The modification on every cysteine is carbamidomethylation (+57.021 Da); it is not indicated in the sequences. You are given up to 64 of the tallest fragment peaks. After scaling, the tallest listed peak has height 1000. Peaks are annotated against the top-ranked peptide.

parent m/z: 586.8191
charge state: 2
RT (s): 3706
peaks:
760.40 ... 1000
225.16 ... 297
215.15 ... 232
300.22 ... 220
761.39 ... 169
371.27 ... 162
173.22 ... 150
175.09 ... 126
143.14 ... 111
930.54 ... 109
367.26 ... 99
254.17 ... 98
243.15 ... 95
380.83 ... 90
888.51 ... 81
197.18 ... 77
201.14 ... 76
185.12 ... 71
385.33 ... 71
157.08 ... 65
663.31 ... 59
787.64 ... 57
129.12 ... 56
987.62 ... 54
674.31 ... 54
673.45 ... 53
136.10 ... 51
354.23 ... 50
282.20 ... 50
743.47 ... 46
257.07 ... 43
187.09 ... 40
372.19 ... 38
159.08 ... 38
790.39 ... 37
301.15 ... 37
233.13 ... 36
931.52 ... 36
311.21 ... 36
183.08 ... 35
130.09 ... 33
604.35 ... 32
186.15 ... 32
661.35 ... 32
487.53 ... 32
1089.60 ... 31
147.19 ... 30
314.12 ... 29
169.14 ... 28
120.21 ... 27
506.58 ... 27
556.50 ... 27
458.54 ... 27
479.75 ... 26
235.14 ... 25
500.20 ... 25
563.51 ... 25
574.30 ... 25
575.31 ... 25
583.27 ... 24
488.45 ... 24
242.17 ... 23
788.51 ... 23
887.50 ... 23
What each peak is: y1 at 175.09 | y3 at 371.27 | y4 at 500.20 | y5 at 663.31 | y6 at 760.40 | y6^2 at 380.83 | y8 at 930.54 | b2 at 243.15 | b3 at 300.22 | b6 at 673.45 | y1-H2O at 157.08 | y3-NH3 at 354.23 | y6-NH3 at 743.47 | b2-H2O at 225.16 | b3-H2O at 282.20 | a2 at 215.15 | a4 at 385.33 | immonium Y at 136.10 | y3 iso1 at 372.19 | y6 iso1 at 761.39 | y8 iso1 at 931.52
Peptide candidates:
#1 ELGIPYEPVR	0.99
Modified residues: none; Matched intensity: 61%; Bond coverage: 7 of 9; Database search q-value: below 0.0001; Species: Mycolicibacterium smegmatis; Precursor neutral mass: 1171.624 Da; Order taken from the database: E1-L2, P8-V9

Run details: The sample derives from Mycolicibacterium smegmatis. Proteolytic enzyme: trypsin. Spectrometer: Orbitrap Fusion. MS2 resolution: low (0.5 m/z tolerance).